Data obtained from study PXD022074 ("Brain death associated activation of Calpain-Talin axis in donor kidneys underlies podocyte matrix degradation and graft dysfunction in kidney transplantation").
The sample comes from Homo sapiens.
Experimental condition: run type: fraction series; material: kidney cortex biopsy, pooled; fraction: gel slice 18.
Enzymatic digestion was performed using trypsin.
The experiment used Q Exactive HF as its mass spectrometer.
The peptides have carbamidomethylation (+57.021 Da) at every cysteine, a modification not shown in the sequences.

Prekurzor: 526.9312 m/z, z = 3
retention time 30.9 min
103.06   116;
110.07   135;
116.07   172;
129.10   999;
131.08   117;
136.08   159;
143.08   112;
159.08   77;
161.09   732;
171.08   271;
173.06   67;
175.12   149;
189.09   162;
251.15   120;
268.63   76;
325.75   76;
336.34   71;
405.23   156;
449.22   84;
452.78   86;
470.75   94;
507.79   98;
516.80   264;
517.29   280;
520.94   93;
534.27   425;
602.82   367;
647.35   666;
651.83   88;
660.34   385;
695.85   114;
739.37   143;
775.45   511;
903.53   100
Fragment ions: [(131.08, "SA-CO internal"), (159.08, "SA internal"), (161.09, "a(2)"), (171.08, "b(2)-H2O"), (173.06, "DG internal"), (175.12, "y(1)"), (189.09, "b(2)"), (405.23, "y(3)"), (507.79, "y(8)-H2O++"), (516.80, "y(8)++"), (517.29, "y(8)++ iso1"), (534.27, "y(4)"), (602.82, "y(10)++"), (647.35, "y(5)"), (651.83, "y(11)-NH3++"), (660.34, "y(11)++"), (695.85, "y(12)++"), (739.37, "y(13)++"), (775.45, "y(6)"), (903.53, "y(7)")]
Call: TSADGN[Deamidated]EKKIEMVR 0.98
Modified residues: deamidation on N6 | Formula: C64H111N19O25S | Explained intensity: 68% | Backbone bonds with an ion: 11 of 13 | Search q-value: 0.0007 | From protein: 14-3-3 protein gamma (YWHAG, P61981) | Location: 70-83 | Organism: Homo sapiens | Precursor neutral mass: 1577.772 Da | Residues the ladder does not order: G5-N6, M12-V13